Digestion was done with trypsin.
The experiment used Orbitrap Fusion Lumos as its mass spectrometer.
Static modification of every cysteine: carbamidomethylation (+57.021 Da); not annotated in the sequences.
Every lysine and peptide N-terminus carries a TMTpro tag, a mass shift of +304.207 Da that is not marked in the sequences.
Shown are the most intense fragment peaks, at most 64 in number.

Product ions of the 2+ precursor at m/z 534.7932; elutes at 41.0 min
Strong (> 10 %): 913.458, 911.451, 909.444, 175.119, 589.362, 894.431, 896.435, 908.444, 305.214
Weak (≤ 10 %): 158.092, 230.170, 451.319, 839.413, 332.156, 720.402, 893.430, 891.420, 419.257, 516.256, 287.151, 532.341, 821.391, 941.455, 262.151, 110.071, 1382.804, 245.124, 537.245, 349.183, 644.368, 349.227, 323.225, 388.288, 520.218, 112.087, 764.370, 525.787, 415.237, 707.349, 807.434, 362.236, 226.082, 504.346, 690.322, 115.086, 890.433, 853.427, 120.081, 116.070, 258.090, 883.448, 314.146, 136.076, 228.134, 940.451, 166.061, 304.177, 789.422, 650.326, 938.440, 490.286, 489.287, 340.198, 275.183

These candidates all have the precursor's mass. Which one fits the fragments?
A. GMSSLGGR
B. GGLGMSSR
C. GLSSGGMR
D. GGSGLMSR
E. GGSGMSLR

Option B, GGLGMSSR.

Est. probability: 0.99
Matched peaks:
imm. R-NH3	112.09
y1-NH3	158.09
y1	175.12
int. GLG	228.13
y2-NH3	245.12
y2	262.15
cleaved tag	305.21
y3-NH3	332.16
y3	349.18
b1	362.24
b2	419.26
a3	504.35
y5-NH3	520.22
prec-H2O 2+	525.79
b3	532.34
y5	537.25
b4	589.36
y6	650.33
y7-NH3	690.32
y7	707.35
b5	720.40
b6-H2O	789.42
b6	807.43